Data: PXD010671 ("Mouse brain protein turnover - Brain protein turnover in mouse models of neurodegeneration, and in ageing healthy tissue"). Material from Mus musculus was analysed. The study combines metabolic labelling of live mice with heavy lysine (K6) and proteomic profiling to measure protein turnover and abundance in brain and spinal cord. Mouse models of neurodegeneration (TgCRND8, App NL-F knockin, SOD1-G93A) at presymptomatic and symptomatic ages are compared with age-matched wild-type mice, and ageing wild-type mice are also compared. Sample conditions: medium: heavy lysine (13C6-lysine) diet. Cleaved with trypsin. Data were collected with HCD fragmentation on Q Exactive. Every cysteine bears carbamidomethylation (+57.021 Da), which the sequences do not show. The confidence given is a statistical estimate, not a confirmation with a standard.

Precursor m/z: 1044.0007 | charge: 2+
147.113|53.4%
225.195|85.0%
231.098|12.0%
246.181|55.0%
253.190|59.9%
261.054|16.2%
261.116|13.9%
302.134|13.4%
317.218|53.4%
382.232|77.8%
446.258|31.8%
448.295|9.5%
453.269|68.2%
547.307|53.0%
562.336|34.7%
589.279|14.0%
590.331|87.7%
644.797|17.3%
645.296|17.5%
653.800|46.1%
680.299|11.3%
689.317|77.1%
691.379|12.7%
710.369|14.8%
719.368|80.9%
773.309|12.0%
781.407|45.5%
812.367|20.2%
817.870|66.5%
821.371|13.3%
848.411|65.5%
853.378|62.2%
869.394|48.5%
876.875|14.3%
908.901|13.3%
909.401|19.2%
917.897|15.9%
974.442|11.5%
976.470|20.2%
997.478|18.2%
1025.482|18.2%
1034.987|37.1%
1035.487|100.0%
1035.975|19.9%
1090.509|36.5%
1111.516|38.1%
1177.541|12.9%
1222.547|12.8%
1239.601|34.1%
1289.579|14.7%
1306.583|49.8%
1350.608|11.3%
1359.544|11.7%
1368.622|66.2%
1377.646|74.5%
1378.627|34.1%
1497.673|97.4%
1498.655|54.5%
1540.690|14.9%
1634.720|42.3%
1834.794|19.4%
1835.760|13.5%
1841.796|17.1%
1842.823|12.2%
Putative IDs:
* [+26.0157]-LLEAHEEQNSEAYTEAVK: probable, 85%
Calculated monoisotopic mass: 2085.9855 Da
Error: +0.7 ppm
Intensity explained: 88%
Taxon: Mus musculus
Peak identities:
147.113|53.4% y1
225.195|85.0% a2
231.098|12.0% internal TE
246.181|55.0% y2
253.190|59.9% b2
261.054|16.2% ?
261.116|13.9% ?
302.134|13.4% internal TEA
317.218|53.4% y3
382.232|77.8% b3
446.258|31.8% y4
448.295|9.5% ?
453.269|68.2% b4
547.307|53.0% y5
562.336|34.7% a5
589.279|14.0% b10++
590.331|87.7% b5
644.797|17.3% b11-H2O++
645.296|17.5% b11-H2O++ 13C
653.800|46.1% b11++
680.299|11.3% ?
689.317|77.1% b12++
691.379|12.7% a6
710.369|14.8% y6
719.368|80.9% b6
773.309|12.0% ?
781.407|45.5% y7
812.367|20.2% b14-H2O++
817.870|66.5% y14++
821.371|13.3% b14++
848.411|65.5% b7
853.378|62.2% y15++
869.394|48.5% ?
876.875|14.3% b15-H2O++
908.901|13.3% y16-H2O++
909.401|19.2% y16-NH3++
917.897|15.9% y16++
974.442|11.5% y17++
976.470|20.2% b8
997.478|18.2% y9
1025.482|18.2% ?
1034.987|37.1% prec-H2O++
1035.487|100.0% prec-NH3++
1035.975|19.9% ?
1090.509|36.5% b9
1111.516|38.1% y10
1177.541|12.9% b10
1222.547|12.8% y11-NH3
1239.601|34.1% y11
1289.579|14.7% b11-NH3
1306.583|49.8% b11
1350.608|11.3% y12-H2O
1359.544|11.7% ?
1368.622|66.2% y12
1377.646|74.5% b12
1378.627|34.1% ?
1497.673|97.4% y13
1498.655|54.5% ?
1540.690|14.9% b13
1634.720|42.3% y14
1834.794|19.4% y16
1835.760|13.5% ?
1841.796|17.1% b16
1842.823|12.2% ?